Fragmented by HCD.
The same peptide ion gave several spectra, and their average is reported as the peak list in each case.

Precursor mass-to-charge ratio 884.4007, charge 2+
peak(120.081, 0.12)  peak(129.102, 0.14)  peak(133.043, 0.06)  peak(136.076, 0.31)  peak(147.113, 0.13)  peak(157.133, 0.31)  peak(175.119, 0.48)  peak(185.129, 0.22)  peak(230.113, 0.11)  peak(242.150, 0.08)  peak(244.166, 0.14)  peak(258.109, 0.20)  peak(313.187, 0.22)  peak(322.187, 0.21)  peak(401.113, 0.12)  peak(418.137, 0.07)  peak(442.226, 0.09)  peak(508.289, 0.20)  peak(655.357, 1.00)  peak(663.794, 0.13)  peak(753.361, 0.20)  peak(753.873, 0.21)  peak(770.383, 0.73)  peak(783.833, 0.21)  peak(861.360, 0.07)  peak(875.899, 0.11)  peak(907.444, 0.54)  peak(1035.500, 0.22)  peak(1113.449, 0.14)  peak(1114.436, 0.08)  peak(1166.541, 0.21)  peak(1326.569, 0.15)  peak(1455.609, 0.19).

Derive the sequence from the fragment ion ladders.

For precursor m/z 884.4007 and charge 2+: neutral mass 1766.787 Da.

y ladder as read from the C-terminus, with water plus a proton (19.018) as the base:
y1 175.119: +156.101 = R
y2 322.187: +147.068 = F
y4 508.289: +186.102 = a mass that would fit S + V
y5 655.357: +147.068 = F
y6 770.383: +115.026 = a mass that would fit D
y7 907.444: +137.061 = H
y8 1035.500: +128.056 = Q
y9 1166.541: +131.041 = M
y 1326.569: +160.028 = a mass that would fit C + G
y 1455.609: +129.040 = E
Step from the final y ion to the whole peptide (MH+): 312.19 = a mass that would fit R + R

The b series is read from the N-terminus and starts from a proton (1.007):
b2 185.129: +184.122 = a mass that would fit A + L/I
b3 313.187: +128.058 = Q
b4 442.226: +129.039 = E
b 861.360: +419.134 = a gap, not read here
b 1113.449: +252.089 = a mass that would fit D + H

The steps fix [184.122 Da]QE[160.028 Da]MQH[115.026 Da]F[186.102 Da]FR, where a mass stands for residues that they leave open.

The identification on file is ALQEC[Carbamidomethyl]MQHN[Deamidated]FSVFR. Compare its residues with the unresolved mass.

184.122: AL, 184.121 by calculation
160.028: C[Carbamidomethyl], 160.031 by calculation
115.026: N[Deamidated], 115.027 by calculation
186.102: SV, 186.100 by calculation
The peptide's calculated mass is 1766.787 Da.

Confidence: 99%
Interpreted peaks:
175.119  y1
322.187  y2
508.289  y4
655.357  y5
770.383  y6
907.444  y7
1035.500  y8
1166.541  y9
1326.569  y10
663.794  y10^2+
1455.609  y11
185.129  b2
313.187  b3
442.226  b4
861.360  b7
1113.449  b9
753.361  y6-NH3
783.833  y12-NH3^2+
157.133  a2
230.113  internal-QE-CO
242.150  internal-LQ
258.109  internal-QE
418.137  internal-QEC[Carbamidomethyl]
120.081  imm. F
133.043  imm. C(cam)
1114.436  b9 iso1